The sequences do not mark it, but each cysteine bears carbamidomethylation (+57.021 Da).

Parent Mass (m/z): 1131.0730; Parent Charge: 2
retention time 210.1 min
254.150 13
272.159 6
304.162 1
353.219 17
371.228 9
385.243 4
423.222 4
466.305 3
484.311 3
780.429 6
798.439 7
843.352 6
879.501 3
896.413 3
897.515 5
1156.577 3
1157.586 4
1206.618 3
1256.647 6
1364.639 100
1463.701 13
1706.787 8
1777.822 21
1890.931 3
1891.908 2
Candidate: VATVIADQVPELEMQDVFEK
Confidence in the match: probable
Chemical formula: C100H161N23O34S
Monoisotopic mass: 2260.1297 Da
Error: +0.8 ppm
Matched intensity: 85%
Cleavages seen: 8 of 19
Source protein: Nitrogen regulatory protein (ptsN, P33670)
Precursor neutral mass: 2260.131 Da
Order not fixed by the main ion series: V1-T3, D7-Q8, P10-E13, M14-V17, F18-K20
Peak assignments: b_3-H2O = 254.150, b_3 = 272.159, b_4-H2O = 353.219, b_4 = 371.228, internal ATVI = 385.243, y_3 = 423.222, b_5-H2O = 466.305, b_5 = 484.311, b_8-H2O = 780.429, b_8 = 798.439, y_7 = 896.413, y_11 = 1364.639, y_12 = 1463.701, y_14 = 1706.787, y_15 = 1777.822

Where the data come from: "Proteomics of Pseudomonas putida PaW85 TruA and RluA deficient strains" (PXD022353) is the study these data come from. The sample was prepared from Pseudomonas putida KT2440. The sample: strain: PaW85 (KT2440 isogenic); material: whole cells; genotype: wild type; medium: M9 glucose + casamino acids; time: mid-log phase. Proteins were cut into peptides with trypsin. Instrument | LTQ Orbitrap XL.